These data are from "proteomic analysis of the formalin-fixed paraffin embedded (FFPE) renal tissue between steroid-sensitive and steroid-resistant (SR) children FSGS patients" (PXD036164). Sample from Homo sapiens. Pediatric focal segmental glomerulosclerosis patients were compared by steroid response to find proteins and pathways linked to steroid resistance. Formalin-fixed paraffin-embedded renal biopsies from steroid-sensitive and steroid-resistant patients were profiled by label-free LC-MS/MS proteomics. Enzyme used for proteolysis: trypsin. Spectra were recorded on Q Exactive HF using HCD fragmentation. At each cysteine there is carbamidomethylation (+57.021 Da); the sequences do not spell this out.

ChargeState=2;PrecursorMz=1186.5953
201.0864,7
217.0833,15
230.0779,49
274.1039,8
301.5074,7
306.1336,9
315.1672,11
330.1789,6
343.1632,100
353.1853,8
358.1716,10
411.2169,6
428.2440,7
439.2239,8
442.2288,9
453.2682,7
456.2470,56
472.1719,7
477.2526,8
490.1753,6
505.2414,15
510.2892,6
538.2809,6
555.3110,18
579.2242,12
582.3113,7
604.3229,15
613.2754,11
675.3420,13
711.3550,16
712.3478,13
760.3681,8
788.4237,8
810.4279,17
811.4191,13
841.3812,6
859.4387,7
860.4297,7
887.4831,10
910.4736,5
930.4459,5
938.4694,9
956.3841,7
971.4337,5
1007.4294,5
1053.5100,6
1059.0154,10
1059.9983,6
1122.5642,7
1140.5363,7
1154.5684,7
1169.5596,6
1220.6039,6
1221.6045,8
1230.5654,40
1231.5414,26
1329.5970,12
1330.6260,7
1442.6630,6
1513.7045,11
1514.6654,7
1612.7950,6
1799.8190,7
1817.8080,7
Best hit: DNLIVPILEEEVQNSVSGESEA as its M+1 isotope
Probability: 80%
Other possibilities: something else - 20%
Ions assigned:
y2-H2O	201.0864
b2	230.0779
int. SGE	274.1039
y3	306.1336
a3	315.1672
b3	343.1632
b4-NH3	439.2239
b4	456.2470
b5-NH3	538.2809
b5	555.3110
y6	579.2242
int. PILEE	582.3113
int. PILEEE	711.3550
y10	1007.4294
y17-NH3	1799.8190